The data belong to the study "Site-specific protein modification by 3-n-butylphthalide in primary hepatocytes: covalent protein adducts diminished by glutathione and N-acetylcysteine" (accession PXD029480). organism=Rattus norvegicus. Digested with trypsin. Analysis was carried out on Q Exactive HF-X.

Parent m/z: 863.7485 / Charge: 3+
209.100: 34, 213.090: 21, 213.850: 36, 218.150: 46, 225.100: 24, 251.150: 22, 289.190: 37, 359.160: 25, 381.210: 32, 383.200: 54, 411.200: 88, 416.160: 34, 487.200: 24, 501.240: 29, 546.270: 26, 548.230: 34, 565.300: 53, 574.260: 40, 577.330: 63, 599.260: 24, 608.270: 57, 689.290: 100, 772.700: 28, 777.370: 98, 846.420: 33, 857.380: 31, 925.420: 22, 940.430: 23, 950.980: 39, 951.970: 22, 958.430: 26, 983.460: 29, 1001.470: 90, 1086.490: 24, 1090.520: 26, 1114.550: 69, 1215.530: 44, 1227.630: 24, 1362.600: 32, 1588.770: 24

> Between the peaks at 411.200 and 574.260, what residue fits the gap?
With a residue mass of 163.063, tyrosine (Y) matches the gap of 163.060.

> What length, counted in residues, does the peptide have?
It contains 23 residues.

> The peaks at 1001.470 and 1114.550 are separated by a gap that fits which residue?
The residue mass of leucine or isoleucine (L/I) is 113.084, which matches the gap of 113.080.

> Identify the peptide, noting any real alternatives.
  TTAHYDPATQEFILHSPDFEAAK (99%)

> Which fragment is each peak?
y2 218.150
internal HS 225.100
internal LH 251.150
y3 289.190
internal TQE 359.160
b4 411.200
internal HYD 416.160
y9 2+ 501.240
a5 546.270
y5 565.300
b5 574.260
b11-H2O 2+ 599.260
b11 2+ 608.270
b6 689.290
y20 3+ 772.700
b8 857.380
y17 2+ 950.980
b9 958.430
y9-H2O 983.460
y9 1001.470
b10 1086.490
y10 1114.550
b11 1215.530
y11 1227.630
b12 1362.600
b14 1588.770